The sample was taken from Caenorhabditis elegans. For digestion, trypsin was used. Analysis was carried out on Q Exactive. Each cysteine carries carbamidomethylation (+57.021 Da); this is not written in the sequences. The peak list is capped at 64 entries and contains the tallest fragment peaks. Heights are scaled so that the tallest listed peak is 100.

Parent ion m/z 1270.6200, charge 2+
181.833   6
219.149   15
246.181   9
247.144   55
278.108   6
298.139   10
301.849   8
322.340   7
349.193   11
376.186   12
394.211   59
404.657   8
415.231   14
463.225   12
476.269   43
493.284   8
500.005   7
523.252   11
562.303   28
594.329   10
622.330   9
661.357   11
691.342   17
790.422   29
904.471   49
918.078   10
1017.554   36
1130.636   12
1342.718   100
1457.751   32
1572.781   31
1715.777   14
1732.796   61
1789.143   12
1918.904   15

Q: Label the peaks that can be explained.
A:
246.181: y2
476.269: y4
790.422: y7
904.471: y8
1017.554: y9
1130.636: y10
1342.718: y12
1457.751: y13
1572.781: y14
1732.796: y15
1918.904: y17
247.144: b2
394.211: b3
493.284: b4
622.330: b5
1715.777: y15-NH3
691.342: b6-H2O
219.149: a2
594.329: a5
376.186: internal FVE
523.252: internal FFVE

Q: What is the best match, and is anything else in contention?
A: VFFVESVCDDPDIINSNITEVK
Estimated confidence: 0.99